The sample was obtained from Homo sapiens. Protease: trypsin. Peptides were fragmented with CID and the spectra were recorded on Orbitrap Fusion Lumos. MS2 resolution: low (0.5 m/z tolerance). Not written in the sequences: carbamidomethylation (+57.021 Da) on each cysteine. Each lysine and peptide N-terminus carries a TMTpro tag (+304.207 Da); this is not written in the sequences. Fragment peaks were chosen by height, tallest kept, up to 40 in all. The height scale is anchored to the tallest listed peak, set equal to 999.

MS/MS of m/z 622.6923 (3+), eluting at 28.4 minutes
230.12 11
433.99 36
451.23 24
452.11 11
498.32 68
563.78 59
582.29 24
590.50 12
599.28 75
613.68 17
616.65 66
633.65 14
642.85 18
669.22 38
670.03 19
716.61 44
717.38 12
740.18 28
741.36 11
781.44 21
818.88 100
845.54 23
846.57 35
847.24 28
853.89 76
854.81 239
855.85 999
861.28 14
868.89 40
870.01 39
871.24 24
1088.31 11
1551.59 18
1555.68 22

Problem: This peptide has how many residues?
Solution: Peptide length = 8 residues.

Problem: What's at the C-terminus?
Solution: Lysine, K.

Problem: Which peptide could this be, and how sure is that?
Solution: EKEMASMK - 0.99

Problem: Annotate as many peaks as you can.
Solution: [(451.23, "y1"), (582.29, "y2"), (669.22, "y3"), (740.18, "y4"), (716.61, "y7^2"), (498.32, "b3^2"), (563.78, "b4^2"), (599.28, "b5^2"), (616.65, "parent-H2O^3"), (670.03, "y3+i"), (741.36, "y4+i")]

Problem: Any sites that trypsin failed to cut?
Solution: 1 found, after K2.

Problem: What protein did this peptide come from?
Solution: Myosin-7 (MYH7, P12883), residues 846 to 853.

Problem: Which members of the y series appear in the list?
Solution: y1, y2, y3, y4 and y7.